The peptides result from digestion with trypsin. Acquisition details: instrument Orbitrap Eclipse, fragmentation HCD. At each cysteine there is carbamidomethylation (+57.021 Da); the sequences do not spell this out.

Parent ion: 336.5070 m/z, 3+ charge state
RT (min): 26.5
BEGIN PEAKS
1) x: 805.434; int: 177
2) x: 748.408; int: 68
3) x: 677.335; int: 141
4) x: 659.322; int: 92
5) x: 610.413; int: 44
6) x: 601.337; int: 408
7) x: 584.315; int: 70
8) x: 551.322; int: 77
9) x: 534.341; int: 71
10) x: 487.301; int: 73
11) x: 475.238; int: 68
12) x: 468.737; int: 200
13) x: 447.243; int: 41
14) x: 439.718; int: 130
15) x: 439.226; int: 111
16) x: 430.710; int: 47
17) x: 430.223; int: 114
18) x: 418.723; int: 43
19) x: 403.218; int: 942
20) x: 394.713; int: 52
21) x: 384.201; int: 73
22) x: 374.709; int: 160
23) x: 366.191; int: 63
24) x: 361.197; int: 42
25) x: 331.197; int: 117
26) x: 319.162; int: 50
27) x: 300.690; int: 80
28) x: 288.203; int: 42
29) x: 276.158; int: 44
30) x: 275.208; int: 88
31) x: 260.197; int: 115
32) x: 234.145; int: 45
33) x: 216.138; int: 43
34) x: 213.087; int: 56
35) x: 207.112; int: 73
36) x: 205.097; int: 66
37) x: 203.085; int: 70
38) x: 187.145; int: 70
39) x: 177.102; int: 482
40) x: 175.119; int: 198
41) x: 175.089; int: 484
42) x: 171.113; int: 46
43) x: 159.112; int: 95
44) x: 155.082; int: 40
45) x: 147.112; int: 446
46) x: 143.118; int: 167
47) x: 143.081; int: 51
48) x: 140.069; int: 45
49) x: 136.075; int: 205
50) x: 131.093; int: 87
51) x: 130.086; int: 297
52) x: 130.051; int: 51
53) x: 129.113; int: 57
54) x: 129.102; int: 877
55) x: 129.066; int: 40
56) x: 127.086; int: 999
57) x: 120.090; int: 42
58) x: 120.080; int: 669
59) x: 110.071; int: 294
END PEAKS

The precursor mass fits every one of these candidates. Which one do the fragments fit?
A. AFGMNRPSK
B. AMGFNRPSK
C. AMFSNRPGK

Pick B, AMGFNRPSK. Matches among the b and y ions: 6 for A, 11 for B and 5 for C.

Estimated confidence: high
What each peak is:
immonium F 120.08
y1-H2O 129.10
immonium R 129.11
y1-NH3 130.09
y1 147.11
a2 175.09
GF-CO internal 177.10
b2 203.09
GF internal 205.10
y2 234.15
y3 331.20
y6-NH3 2+ 366.19
y6 2+ 374.71
y7 2+ 403.22
y8 2+ 468.74
GFNR internal 475.24
y4 487.30
y5-NH3 584.32
y5 601.34
y6 748.41
y7 805.43